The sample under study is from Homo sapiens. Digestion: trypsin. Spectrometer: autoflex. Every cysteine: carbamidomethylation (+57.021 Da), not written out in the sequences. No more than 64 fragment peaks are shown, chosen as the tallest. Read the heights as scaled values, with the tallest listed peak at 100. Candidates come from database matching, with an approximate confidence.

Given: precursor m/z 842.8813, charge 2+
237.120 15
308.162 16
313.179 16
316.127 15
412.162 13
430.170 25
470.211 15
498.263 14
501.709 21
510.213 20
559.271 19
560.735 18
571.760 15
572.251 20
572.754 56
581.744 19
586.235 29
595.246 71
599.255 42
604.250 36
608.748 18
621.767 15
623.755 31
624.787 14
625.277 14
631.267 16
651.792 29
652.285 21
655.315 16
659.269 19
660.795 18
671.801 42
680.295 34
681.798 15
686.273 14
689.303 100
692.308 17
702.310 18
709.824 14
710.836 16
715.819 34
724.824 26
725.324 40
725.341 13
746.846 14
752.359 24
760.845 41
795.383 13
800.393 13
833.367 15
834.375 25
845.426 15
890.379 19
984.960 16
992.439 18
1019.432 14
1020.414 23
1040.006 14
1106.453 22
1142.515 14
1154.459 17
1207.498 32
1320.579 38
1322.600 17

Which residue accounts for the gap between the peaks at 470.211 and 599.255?
Measured gap 129.044 versus residue mass 129.043: a match to glutamate (E).

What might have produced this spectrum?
{"GQFHEYQESTIGAAF": "high"}

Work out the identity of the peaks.
237.120 is y2+ | 308.162 is y3+ | 316.127 is b3-NH3+ | 412.162 is int. HEY-H2O | 430.170 is int. HEY | 470.211 is b4+ | 501.709 is b8-NH3++ | 510.213 is b8++ | 595.246 is b10-H2O++ | 599.255 is b5+ | 604.250 is b10++ | 651.792 is b11-H2O++ | 652.285 is b11-NH3++ | 660.795 is b11++ | 680.295 is b12-H2O++ | 689.303 is b12++ | 715.819 is b13-H2O++ | 724.824 is b13++ | 725.324 is b13++ isotope | 795.383 is y8+ | 834.375 is p-NH3++ | 890.379 is b7+ | 1019.432 is b8+ | 1106.453 is b9+ | 1207.498 is b10+ | 1320.579 is b11+